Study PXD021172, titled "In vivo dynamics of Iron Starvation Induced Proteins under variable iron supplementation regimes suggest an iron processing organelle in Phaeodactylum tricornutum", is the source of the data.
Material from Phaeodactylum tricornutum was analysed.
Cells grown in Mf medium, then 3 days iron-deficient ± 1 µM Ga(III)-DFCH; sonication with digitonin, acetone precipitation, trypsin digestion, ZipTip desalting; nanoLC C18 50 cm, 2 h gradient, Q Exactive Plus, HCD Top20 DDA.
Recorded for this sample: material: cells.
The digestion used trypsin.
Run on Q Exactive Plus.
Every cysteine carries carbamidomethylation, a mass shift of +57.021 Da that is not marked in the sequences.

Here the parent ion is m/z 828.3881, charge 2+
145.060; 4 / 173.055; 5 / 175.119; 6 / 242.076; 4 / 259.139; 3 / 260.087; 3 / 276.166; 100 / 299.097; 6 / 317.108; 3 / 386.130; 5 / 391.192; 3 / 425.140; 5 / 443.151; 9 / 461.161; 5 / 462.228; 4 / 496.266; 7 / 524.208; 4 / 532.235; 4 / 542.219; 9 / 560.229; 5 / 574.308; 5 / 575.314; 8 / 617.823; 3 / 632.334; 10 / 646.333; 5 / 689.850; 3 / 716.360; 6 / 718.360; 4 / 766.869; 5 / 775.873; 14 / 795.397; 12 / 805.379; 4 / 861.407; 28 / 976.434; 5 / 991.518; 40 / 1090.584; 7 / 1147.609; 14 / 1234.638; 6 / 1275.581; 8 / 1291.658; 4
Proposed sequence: no reliable match